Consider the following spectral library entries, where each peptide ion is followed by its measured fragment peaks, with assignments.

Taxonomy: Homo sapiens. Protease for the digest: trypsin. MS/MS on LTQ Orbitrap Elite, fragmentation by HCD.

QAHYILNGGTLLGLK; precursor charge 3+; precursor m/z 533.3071
120.080;32%
129.102;44% = y1-H2O
130.086;35% = y1-NH3
136.075;53% = Y immonium
147.113;49% = y1
159.112;21% = y3^2
187.143;20%
199.180;18%
228.135;16% = internal-LN
260.195;26% = y2
284.154;37%
284.195;19% = internal-LLG
284.649;32%
293.160;21%
301.128;21% = internal-HY
307.155;19% = b5^2
317.218;86% = y3
319.150;20% = b3-H2O
320.134;27% = b3-NH3
337.161;56% = b3
430.299;95% = y4
472.229;29% = a4
482.215;44% = b4-H2O
483.201;73% = b4-NH3
500.224;89% = b4
543.385;57% = y5
568.288;23%
585.315;24% = a5
595.297;34% = b5-H2O
596.284;64% = b5-NH3
613.307;100% = b5
644.432;33% = y6
701.457;38% = y7
709.362;22% = b6-NH3
726.391;44% = b6
758.473;84% = y8
837.474;25%
854.504;17% = y9-H2O
855.497;40% = y9-NH3
872.519;54% = y9
Confidence in the match: confident

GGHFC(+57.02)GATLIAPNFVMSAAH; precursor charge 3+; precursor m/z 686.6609
120.081;47% = F immonium
156.077;84% = y1
167.080;11%
184.108;12% = internal-PN-CO
212.103;63% = internal-PN
227.114;27% = y2
252.109;20% = b3
272.172;66%
298.150;15% = y3
359.172;48% = internal-PNF
371.178;15%
385.183;40% = y4
385.654;14% = b8-H2O^2
399.174;15% = b4
413.218;22%
442.197;21% = b9-H2O^2
451.200;14% = b9^2
458.237;25% = internal-PNFV
487.230;39% = y9^2
516.223;65% = y5
559.208;15% = b5
615.292;45% = y6
659.278;13%
688.371;41%
729.324;10%
762.360;39% = y7
770.302;70% = b8-H2O
788.314;76% = b8
800.358;14%
818.387;10%
855.393;12%
873.402;18% = a9
876.400;29% = y8
883.386;62% = b9-H2O
901.396;100% = b9
956.428;11% = y9-NH3
973.456;74% = y9
1014.486;32% = b10
1044.496;13% = y10
1085.516;26% = b11
Confidence in the match: confident

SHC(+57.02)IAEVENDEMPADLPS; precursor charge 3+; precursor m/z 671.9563
120.081;4%
141.102;3% = internal-PA-CO
169.097;8% = internal-PA
185.092;2% = y2-H2O
203.103;100% = y2
225.099;7% = b2
226.081;2%
229.118;3% = internal-EV
230.076;5% = internal-ND
245.077;4% = internal-DE
284.124;63% = internal-PAD
297.156;2%
316.184;3% = y3
341.108;4% = internal-END-H2O
359.120;8% = internal-END
369.212;11%
385.128;12% = b3
397.209;17% = internal-PADL
407.200;4%
415.166;7% = internal-MPAD
458.186;2% = internal-VEND
498.214;13% = b4
500.251;2%
528.251;3%
569.249;15% = b5
569.735;3% = b10-NH3^2
578.239;3% = b10^2
599.297;5% = y6
670.299;3% = a6
680.283;3% = b6-H2O
698.292;31% = b6
769.366;3% = a7
797.361;18% = b7
926.403;8% = b8
1040.439;4% = b9
1155.478;5% = b10
1156.464;2%
1267.495;4% = b11-NH3
1284.518;11% = b11
1415.554;9% = b12
Confidence in the match: confident

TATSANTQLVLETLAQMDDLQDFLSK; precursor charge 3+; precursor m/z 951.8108
120.080;25% = F immonium
129.102;27% = y1-H2O
136.075;18%
145.097;39% = a2
147.113;25% = y1
173.092;52% = b2
187.144;23% = internal-TL-CO
200.103;29% = internal-AQ
204.086;20%
213.086;18%
215.138;17% = internal-TL
234.145;72% = y2
243.134;23% = internal-LE
326.172;74%
344.186;18%
347.229;40% = y3
494.286;36%
550.798;21%
609.329;50% = y5
656.837;18%
720.363;21% = y6-NH3
737.378;36% = y6
775.354;18% = b8
815.424;20%
850.466;42% = y7
870.426;34% = b9-H2O
888.434;48% = b9
965.490;36% = y8
969.495;47% = b10-H2O
987.514;57% = b10
1080.518;100% = y9
1082.568;21% = b11-H2O
1100.587;21% = b11
1211.567;91% = y10
1312.689;20% = b13-H2O
1313.687;22% = b13-H2O iso1
1322.586;44% = y11-NH3
1339.629;44% = y11
1410.644;64% = y12
1411.630;50%
Confidence in the match: confident

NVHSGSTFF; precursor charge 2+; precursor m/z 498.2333
120.081;100% = F immonium
129.102;6%
130.065;3%
130.085;2%
136.075;48%
147.112;4%
166.086;42% = y1
175.118;5%
221.128;2%
225.098;4% = internal-HS
249.127;2%
249.160;19%
251.102;2%
313.154;4% = y2
333.164;3% = b3-H2O
350.681;3%
351.179;11% = b3
434.176;3%
438.208;5% = b4
452.189;5%
459.264;4%
477.217;3% = b5-H2O
495.232;5% = b5
564.257;2% = b6-H2O
582.263;5% = b6
590.303;6%
621.271;2%
647.287;9%
665.298;17% = b7-H2O
683.311;7% = b7
701.342;4%
717.257;9%
718.250;9%
718.392;13%
719.243;4%
719.384;5%
812.361;4% = b8-H2O
830.355;4%
831.312;8%
881.438;3%
Confidence in the match: confident

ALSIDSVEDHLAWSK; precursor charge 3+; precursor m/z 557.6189
129.102;16% = y1-H2O
130.065;5%
130.086;7% = y1-NH3
147.113;8% = y1
157.133;100% = a2
159.091;8% = W immonium
173.128;79% = internal-LS-CO
185.128;28% = b2
201.123;26% = internal-LS
203.066;6% = internal-DS
229.117;6% = internal-ID
234.145;21% = y2
254.148;7% = b3-H2O
272.159;7% = b3
284.122;6%
316.148;8% = internal-SID
403.183;5% = internal-SIDS
420.225;12% = y3
491.262;17% = y4
542.773;7% = y9^2
566.260;6%
586.288;8% = y10^2
586.790;8% = y10^2 iso1
604.345;8% = y5
643.804;18% = y11^2
683.262;6%
691.346;6% = y12-H2O^2
741.403;10% = y6
743.861;8% = y13^2
752.344;7%
768.353;4%
796.345;6%
856.428;12% = y7
867.382;10%
985.474;24% = y8
1067.505;5% = b10
1084.544;6% = y9
1171.575;7% = y10
1268.591;4% = y11-H2O
1286.601;20% = y11
Confidence in the match: confident